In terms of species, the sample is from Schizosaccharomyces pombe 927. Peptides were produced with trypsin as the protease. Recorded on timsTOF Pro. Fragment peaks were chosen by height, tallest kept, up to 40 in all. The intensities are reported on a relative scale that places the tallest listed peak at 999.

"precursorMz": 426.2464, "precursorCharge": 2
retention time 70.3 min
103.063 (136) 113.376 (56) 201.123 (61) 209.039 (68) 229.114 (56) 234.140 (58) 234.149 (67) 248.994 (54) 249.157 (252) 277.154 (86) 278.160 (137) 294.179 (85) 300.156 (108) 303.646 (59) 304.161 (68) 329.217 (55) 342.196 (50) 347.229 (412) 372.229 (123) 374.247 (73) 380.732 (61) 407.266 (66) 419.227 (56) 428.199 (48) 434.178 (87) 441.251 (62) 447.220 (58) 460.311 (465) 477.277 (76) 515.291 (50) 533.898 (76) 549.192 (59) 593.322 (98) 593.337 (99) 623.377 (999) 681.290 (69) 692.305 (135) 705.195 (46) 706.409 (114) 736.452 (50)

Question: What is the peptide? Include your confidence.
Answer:
1) DLYLLSK (99%)

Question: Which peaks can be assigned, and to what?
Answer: 201.123 a2 | 229.114 b2 | 234.149 y2 | 249.157 int. LY-CO | 277.154 int. LY | 329.217 y3-H2O | 347.229 y3 | 460.311 y4 | 623.377 y5 | 736.452 y6

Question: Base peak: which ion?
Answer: The signal at m/z 623.377 is annotated y5: the last 5 residues (YLLSK), charge 1+.

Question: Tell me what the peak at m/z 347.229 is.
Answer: The peak at m/z 347.229 is assigned to y3, which represents the last 3 residues (LSK), charge 1+.

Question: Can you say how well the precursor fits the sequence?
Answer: Theoretical m/z 426.2473; mass error -2.1 ppm.

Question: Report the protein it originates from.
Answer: Probable isocitrate dehydrogenase [NADP], mitochondrial (idp1, O14254), residues 406 to 412.